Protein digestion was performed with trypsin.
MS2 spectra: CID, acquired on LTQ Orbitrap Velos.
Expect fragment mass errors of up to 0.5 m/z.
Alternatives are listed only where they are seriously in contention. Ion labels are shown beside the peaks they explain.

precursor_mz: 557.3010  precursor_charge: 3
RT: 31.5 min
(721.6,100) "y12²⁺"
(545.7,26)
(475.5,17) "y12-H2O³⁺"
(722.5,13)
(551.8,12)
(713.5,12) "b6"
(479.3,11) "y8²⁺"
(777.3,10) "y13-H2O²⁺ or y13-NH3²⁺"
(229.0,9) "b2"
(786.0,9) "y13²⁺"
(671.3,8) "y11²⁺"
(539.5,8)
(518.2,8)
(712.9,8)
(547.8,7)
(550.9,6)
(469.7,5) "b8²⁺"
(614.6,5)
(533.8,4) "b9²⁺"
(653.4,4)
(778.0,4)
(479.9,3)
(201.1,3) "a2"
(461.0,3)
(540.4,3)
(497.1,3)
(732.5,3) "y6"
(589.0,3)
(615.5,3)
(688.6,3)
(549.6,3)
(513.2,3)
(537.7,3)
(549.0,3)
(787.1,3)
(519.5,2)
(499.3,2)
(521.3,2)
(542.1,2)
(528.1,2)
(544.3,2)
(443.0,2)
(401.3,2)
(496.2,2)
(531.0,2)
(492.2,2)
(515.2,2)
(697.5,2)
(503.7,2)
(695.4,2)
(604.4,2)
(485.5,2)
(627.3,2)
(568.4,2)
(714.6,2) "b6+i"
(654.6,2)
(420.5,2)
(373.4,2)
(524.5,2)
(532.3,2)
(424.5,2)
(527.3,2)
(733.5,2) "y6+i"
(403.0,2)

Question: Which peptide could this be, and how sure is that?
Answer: VETIRNPQQQESLK - 99%

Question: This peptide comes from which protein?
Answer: BAG family molecular chaperone regulator 2 (BAG2, O95816), residues 98 to 111.

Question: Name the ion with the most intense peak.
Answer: The signal at m/z 721.6 is annotated y12²⁺: the last 12 residues (TIRNPQQQESLK), charge 2+.

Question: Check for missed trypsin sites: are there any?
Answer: The chain stayed uncut after R5, which makes 1.